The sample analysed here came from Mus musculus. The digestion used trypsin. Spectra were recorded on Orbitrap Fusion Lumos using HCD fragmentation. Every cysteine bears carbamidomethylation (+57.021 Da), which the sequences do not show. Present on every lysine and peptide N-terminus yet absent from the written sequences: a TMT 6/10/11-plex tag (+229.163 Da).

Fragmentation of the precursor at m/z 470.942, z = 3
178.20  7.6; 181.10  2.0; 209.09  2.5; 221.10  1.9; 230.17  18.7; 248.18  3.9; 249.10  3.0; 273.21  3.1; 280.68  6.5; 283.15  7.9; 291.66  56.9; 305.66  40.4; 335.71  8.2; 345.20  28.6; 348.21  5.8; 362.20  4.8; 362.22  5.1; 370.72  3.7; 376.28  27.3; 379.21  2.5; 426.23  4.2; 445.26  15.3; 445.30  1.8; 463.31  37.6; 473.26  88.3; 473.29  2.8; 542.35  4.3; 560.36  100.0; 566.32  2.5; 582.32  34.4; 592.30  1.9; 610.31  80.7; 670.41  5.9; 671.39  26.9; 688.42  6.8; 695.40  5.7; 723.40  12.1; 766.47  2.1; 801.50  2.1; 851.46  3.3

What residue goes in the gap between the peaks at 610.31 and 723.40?
The match is leucine or isoleucine (L/I): gap 113.09, residue mass 113.08.

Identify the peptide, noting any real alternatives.
DQHLQPSK
ID confidence: high, 99%
Other contenders: -

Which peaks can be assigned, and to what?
{"intact tag": 230.17, "y3^2": 280.68, "b3^2": 305.66, "y4-H2O^2": 335.71, "b1": 345.20, "b4^2": 362.20, "y1": 376.28, "internal QHL": 379.21, "b5^2": 426.23, "a2": 445.26, "y2-H2O": 445.30, "y2": 463.31, "b2": 473.26, "y3-H2O": 542.35, "y3": 560.36, "a3": 582.32, "b3-H2O": 592.30, "b3": 610.31, "y4-H2O": 670.41, "y4-NH3": 671.39, "y4": 688.42, "a4": 695.40, "b4": 723.40, "y5": 801.50, "b5": 851.46}

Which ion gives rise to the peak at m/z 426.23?
m/z 426.23 is identified as b5^2, representing the first 5 residues (DQHLQ), charge 2+.

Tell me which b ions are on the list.
b1, b2, b3, b4 and b5.

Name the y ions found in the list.
y1, y2, y3, y4 and y5.